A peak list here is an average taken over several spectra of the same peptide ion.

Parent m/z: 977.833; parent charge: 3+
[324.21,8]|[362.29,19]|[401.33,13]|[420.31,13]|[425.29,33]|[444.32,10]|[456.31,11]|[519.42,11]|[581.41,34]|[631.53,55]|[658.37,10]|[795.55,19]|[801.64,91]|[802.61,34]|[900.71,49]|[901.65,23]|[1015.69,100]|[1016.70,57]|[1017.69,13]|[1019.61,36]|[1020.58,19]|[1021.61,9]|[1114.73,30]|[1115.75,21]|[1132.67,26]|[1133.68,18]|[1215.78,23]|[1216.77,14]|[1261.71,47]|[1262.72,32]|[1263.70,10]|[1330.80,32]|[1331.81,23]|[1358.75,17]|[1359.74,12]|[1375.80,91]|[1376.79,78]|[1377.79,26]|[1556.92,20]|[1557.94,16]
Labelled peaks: 1015.69 y10 | 801.64 y8 or b14++ | 1375.80 b12 | 1376.79 b12 M+1 | 631.53 y6 | 900.71 y9 or y17++ | 1261.71 b11 | 1019.61 b9 | 581.41 b5 | 1262.72 b11 M+1 | 1330.80 y13 | 1114.73 y11 | 1132.67 b10 | 1331.81 y13 M+1 | 1215.78 y12 | 1115.75 y11 M+1 | 1556.92 y15 | 1020.58 b9 M+1 | 362.29 y3 | 1133.68 b10 M+1 | 1358.75 b12-NH3 | 1557.94 y15 M+1 | 1216.77 y12 M+1 | 401.33 y4-H2O or y8++ | 1359.74 b12-NH3 M+1 | 444.32 b4
Ranking:
* TGWVHPNLNLENPEDTVDVGILVGSQK	almost certain, 99%
Modified residues: none; Chemical formula: C129H203N35O43; Monoisotopic mass: 2930.4774 Da

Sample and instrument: The biological material was derived from Zea mays. Fragmentation type: HCD. Expect fragment mass errors of up to 0.5 m/z.